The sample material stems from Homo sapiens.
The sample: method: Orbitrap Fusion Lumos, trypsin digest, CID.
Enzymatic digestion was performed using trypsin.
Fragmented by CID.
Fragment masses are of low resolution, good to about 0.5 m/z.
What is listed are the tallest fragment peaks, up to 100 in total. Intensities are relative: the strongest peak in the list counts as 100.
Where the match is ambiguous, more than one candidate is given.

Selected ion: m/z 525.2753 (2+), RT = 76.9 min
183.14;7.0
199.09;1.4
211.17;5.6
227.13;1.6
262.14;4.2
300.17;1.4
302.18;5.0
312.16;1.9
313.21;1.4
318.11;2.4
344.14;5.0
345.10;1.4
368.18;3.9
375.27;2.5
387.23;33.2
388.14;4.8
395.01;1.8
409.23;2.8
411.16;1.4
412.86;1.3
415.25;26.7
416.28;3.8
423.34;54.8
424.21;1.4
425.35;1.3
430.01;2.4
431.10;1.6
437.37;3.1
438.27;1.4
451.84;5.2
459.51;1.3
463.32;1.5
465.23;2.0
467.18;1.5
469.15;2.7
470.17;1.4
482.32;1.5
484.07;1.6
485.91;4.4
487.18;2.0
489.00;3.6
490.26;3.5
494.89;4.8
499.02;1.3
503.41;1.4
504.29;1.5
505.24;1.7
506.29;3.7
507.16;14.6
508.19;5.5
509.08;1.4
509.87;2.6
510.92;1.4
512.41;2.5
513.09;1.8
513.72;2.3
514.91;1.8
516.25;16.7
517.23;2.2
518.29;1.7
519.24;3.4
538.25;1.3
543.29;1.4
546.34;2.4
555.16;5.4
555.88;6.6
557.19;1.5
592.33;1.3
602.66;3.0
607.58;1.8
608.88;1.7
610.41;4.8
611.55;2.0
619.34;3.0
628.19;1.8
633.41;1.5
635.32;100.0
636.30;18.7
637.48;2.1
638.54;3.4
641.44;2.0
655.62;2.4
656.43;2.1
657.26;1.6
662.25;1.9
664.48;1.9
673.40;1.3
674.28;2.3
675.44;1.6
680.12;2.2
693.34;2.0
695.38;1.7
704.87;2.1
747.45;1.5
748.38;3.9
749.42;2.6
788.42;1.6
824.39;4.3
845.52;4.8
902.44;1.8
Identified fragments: y2 = 262.14, b3 = 302.18, a4 = 387.23, y3 = 409.23, b4 = 415.25, b4 isotope = 416.28, y7++ = 423.34, b5 = 512.41, parent-H2O++ = 516.25, y5 = 635.32, y5 isotope = 636.30, y6 = 748.38, y7 = 845.52
Proposed peptide: FGPIPEFSR (99%)
Modified residues: none; Theoretical neutral mass: 1048.5342 Da; Intensity explained: 55%; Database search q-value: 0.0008; From protein: Lambda-crystallin homolog (CRYL1, Q9Y2S2); Position in protein: 266-274; Species: Homo sapiens; Stretches of unproven order: F1-G2, S8-R9